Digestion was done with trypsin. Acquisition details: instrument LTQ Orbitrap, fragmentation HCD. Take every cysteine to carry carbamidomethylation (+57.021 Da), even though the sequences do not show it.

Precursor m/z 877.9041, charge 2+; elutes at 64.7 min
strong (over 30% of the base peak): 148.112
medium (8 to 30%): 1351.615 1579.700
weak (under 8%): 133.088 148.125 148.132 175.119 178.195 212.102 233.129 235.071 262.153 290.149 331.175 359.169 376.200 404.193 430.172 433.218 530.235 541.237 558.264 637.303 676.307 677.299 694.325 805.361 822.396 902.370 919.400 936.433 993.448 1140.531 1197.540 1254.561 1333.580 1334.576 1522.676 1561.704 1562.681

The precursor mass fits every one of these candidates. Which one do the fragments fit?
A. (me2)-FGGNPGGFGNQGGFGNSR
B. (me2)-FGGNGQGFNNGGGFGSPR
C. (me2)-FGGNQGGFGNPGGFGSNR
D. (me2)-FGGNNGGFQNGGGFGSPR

Which one? A, (me2)-FGGNPGGFGNQGGFGNSR. Matching b and y ions: 20 for A, 8 for B, 12 for C and 8 for D.

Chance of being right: 0.90
Peaks accounted for: 148.112 [a1] | 175.119 [y1] | 212.102 [int. NP] | 233.129 [b2] | 262.153 [y2] | 290.149 [b3] | 359.169 [y3-NH3] | 376.200 [y3] | 404.193 [b4] | 433.218 [y4] | 530.235 [int. PGGFGN] | 541.237 [b6-NH3] | 558.264 [b6] | 637.303 [y6] | 676.307 [y14++] | 677.299 [y7-NH3] | 694.325 [y7] | 805.361 [y8-NH3] | 822.396 [y8] | 919.400 [y9-NH3] | 936.433 [y9] | 993.448 [y10] | 1140.531 [y11] | 1197.540 [y12] | 1254.561 [y13] | 1334.576 [y14-NH3] | 1351.615 [y14] | 1522.676 [y16] | 1561.704 [y17-H2O] | 1562.681 [b17-H2O] | 1579.700 [y17]